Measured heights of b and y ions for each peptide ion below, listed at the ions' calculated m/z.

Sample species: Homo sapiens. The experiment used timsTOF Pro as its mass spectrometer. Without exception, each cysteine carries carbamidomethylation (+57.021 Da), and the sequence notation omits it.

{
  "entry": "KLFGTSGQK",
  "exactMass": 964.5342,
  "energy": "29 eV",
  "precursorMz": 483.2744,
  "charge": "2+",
  "MZ": [242.186, 389.255, 419.225, 520.273, 547.324, 577.294, 691.377, 724.362, 837.446],
  "relInt": [80, 96, 65, 42, 52, 27, 18, 42, 100],
  "annotation": ["b2", "b3", "y4", "y5", "b5", "y6", "b7", "y7", "y8"]
}

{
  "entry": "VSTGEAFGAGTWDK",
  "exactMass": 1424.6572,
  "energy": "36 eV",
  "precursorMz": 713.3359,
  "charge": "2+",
  "MZ": [545.257, 549.267, 606.288, 677.325, 734.347, 881.415, 952.452, 978.453, 1239.564],
  "relInt": [86, 93, 100, 52, 71, 48, 71, 75, 100],
  "annotation": ["b6", "y4", "y5", "y6", "y7", "y8", "y9", "b11", "y12"]
}

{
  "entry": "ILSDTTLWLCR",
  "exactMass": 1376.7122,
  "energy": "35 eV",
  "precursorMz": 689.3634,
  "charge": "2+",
  "MZ": [227.175, 314.207, 335.150, 448.234, 631.330, 634.313, 744.414, 747.397, 848.445, 949.492, 1064.519, 1151.551, 1264.635],
  "relInt": [51, 46, 40, 45, 55, 100, 55, 61, 73, 13, 29, 74, 31],
  "annotation": ["b2", "b3", "y2", "y3", "b6", "y4", "b7", "y5", "y6", "y7", "y8", "y9", "y10"]
}

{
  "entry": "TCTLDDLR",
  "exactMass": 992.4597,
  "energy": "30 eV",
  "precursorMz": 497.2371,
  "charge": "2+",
  "MZ": [262.086, 288.203, 403.230, 518.257, 631.341, 732.389, 892.419],
  "relInt": [80, 62, 92, 75, 100, 75, 34],
  "annotation": ["b2", "y2", "y3", "y4", "y5", "y6", "y7"]
}

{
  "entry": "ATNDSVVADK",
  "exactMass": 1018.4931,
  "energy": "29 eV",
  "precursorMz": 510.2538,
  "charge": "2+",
  "MZ": [333.177, 432.245, 531.314, 733.373, 847.416],
  "relInt": [77, 74, 100, 92, 42],
  "annotation": ["y3", "y4", "y5", "y7", "y8"]
}

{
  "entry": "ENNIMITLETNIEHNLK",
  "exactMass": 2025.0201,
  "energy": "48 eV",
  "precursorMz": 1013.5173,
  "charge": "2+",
  "MZ": [244.093, 358.136, 374.240, 471.220, 511.299, 602.260, 640.341, 715.344, 929.476, 968.516, 1058.519, 1097.559, 1159.566, 1210.643, 1311.690, 1424.774, 1555.815, 1668.899],
  "relInt": [94, 92, 38, 89, 74, 38, 56, 86, 48, 36, 58, 61, 61, 56, 100, 59, 79, 37],
  "annotation": ["b2", "b3", "y3", "b4", "y4", "b5", "y5", "b6", "b8", "y8", "b9", "y9", "b10", "y10", "y11", "y12", "y13", "y14"]
}

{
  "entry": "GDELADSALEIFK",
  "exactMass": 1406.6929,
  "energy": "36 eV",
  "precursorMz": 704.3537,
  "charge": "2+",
  "MZ": [294.181, 302.098, 415.182, 486.219, 536.308, 601.246, 649.392, 720.429, 807.461, 922.488, 993.525, 1106.609, 1235.652],
  "relInt": [53, 68, 56, 47, 32, 52, 31, 65, 40, 100, 65, 34, 42],
  "annotation": ["y2", "b3", "b4", "b5", "y4", "b6", "y5", "y6", "y7", "y8", "y9", "y10", "y11"]
}

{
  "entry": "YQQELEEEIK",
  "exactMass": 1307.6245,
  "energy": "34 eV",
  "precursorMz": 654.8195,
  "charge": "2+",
  "MZ": [292.129, 420.188, 518.282, 549.230, 647.325, 662.314, 760.409, 889.451, 1017.510, 1145.568],
  "relInt": [62, 52, 100, 28, 67, 69, 38, 51, 44, 33],
  "annotation": ["b2", "b3", "y4", "b4", "y5", "b5", "y6", "y7", "y8", "y9"]
}

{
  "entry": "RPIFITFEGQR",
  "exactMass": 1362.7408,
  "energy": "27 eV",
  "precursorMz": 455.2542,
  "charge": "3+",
  "MZ": [360.199, 489.242, 514.314, 531.293, 627.398, 636.310, 728.445, 737.358],
  "relInt": [78, 80, 100, 91, 75, 85, 62, 38],
  "annotation": ["y3", "y4", "b4", "b9 2+", "b5", "y5", "b6", "y6"]
}